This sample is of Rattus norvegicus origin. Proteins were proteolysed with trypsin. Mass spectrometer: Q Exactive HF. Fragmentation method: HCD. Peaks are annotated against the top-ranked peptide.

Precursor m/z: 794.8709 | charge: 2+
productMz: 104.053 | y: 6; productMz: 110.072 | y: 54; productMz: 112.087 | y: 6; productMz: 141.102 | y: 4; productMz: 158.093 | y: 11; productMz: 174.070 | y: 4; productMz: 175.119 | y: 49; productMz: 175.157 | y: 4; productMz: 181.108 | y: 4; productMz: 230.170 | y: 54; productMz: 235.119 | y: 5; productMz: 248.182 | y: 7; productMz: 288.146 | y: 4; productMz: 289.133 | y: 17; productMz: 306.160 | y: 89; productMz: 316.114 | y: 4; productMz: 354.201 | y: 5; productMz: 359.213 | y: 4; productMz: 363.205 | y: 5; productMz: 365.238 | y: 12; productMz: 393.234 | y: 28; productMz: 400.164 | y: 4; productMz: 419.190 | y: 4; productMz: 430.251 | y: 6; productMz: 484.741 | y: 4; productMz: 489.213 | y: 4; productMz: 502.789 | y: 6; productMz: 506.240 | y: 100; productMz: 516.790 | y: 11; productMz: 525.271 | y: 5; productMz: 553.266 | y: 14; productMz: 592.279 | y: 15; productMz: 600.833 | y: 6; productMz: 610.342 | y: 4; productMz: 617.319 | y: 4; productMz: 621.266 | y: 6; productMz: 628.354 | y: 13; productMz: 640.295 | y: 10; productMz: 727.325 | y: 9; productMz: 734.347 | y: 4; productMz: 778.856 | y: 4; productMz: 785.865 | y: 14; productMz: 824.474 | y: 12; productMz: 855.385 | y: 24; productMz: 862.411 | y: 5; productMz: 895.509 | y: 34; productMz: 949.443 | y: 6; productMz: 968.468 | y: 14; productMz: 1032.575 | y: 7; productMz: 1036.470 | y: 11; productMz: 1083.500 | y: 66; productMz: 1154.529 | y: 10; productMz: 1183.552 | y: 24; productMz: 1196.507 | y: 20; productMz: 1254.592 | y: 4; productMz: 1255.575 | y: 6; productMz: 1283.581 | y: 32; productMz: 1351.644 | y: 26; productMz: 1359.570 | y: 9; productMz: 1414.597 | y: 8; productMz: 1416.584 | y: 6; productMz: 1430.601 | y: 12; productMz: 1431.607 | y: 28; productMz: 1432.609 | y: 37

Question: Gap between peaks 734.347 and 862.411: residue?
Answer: The observed gap, 128.064, agrees with the residue mass of glutamine (Q), 128.059.

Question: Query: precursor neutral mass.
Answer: First m/z − 1.00728, then × 2: 1587.727 Da.

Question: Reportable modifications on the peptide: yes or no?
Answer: Affirmative: a TMT 6/10/11-plex tag on the N-terminus and carbamidomethylation on C2.

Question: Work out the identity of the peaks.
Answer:
175.12: y1
306.16: y2
506.24: y4
621.27: y5
734.35: y6
862.41: y7
949.44: y8
1036.47: y9
1196.51: y10
393.23: b1
553.27: b2
640.30: b3
727.33: b4
855.39: b5
968.47: b6
1083.50: b7
1154.53: b8
1283.58: b9
1414.60: b10
158.09: y1-NH3
289.13: y2-NH3
489.21: y4-NH3
365.24: a1
525.27: a2
1255.58: a9
785.87: p-H2O²⁺
316.11: int(DAE)
104.05: imm(M)
112.09: imm(R-NH3)
230.17: whole tag

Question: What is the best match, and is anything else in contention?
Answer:
1. [TMT6plex]-YC[Carbamidomethyl]SSQIDAEMR	0.99
Looks chimeric with: [TMT6plex]-EAPTPVAHPAPGGPEEQWQR, charge 3, m/z 795.07; its peaks: b2 430.25, y4 617.32, b4 628.35, b6 824.47, b7 895.51, b8 1032.58, y10 1183.55, y11 1254.59, y12 1351.64